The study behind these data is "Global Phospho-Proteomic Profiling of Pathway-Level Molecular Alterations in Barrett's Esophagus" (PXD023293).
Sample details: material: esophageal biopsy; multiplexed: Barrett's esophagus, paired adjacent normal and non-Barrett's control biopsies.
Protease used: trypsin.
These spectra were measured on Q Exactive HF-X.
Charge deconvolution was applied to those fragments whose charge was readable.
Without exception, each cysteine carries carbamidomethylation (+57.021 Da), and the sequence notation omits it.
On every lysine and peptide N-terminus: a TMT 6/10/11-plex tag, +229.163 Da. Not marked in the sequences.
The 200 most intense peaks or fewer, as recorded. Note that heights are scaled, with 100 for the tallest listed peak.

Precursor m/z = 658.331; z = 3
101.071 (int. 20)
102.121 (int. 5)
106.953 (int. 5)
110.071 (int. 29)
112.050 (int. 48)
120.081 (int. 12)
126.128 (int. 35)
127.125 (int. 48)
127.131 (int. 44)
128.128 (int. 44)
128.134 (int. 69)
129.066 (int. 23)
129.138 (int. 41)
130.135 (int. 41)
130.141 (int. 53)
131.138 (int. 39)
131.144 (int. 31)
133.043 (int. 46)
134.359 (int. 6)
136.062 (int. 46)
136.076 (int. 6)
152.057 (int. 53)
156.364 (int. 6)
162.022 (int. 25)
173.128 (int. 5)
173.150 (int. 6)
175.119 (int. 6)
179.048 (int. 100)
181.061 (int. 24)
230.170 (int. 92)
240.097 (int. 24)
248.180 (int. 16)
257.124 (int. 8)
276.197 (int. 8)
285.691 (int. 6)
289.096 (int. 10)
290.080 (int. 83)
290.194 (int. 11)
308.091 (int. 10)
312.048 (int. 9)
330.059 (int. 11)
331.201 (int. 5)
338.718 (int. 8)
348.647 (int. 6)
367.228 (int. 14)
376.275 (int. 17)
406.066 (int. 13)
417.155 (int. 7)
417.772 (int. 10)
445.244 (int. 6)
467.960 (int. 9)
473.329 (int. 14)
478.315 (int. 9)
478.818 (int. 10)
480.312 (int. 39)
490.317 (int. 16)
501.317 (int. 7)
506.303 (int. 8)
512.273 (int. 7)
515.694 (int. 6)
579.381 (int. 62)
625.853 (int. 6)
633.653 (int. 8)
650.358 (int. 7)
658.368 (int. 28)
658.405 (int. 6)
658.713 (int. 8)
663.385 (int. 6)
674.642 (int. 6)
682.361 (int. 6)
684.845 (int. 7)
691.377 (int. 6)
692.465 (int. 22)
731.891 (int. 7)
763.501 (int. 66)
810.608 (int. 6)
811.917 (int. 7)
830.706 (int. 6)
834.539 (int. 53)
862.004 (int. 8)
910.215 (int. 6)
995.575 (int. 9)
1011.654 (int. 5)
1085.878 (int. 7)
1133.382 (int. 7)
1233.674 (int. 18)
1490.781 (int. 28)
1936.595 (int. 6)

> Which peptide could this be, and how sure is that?
HLVLAACQQQSTVEC - 99%

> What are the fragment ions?
- 179.048: y1
- 308.091: y2
- 367.228: b1
- 480.312: b2
- 579.381: b3
- 290.194: b3++
- 692.465: b4
- 763.501: b5
- 834.539: b6
- 417.772: b6++
- 290.080: y2-H2O
- 417.155: int(CQQ)
- 101.071: immonium Q
- 110.071: immonium H
- 133.043: immonium C(cam)
- 230.170: intact tag
- 126.128: reporter
- 127.125: reporter
- 127.131: reporter
- 128.128: reporter
- 128.134: reporter
- 129.138: reporter
- 130.135: reporter
- 130.141: reporter
- 131.138: reporter
- 131.144: reporter

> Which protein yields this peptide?
Interleukin-33 (IL33, O95760), residues 79 to 93.

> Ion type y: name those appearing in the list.
y1 and y2.